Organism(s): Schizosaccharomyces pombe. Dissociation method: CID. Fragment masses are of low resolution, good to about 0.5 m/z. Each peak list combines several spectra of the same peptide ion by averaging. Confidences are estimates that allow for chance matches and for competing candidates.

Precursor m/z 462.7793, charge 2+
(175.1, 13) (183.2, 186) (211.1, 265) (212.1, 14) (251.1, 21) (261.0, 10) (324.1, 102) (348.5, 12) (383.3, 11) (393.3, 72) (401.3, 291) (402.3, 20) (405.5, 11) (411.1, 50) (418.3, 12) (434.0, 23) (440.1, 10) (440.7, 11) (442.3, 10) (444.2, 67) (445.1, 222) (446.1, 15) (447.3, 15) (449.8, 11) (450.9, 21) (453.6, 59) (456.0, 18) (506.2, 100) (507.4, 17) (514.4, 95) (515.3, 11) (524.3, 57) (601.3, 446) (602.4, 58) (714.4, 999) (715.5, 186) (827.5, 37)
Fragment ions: y1 = 175.1, a2 = 183.2, b2 = 211.1, b3 = 324.1, b4-18 = 393.3, y3 = 401.3, y3 isotope = 402.3, b4 = 411.1, parent-18^2 = 453.6, b5-18 = 506.2, b5-18 isotope = 507.4, y4 = 514.4, y4 isotope = 515.3, b5 = 524.3, y5 = 601.3, y5 isotope = 602.4, y6 = 714.4, y6 isotope = 715.5, y7 = 827.5
Top candidate: PIISIPER
Probability correct: 99%
Molecular formula: C42H73N11O12
Intensity explained: 86%
Protein match: NADP-specific glutamate dehydrogenase (gdh1, P78804)
Organism: Schizosaccharomyces pombe
Order not fixed by the main ion series: P6-E7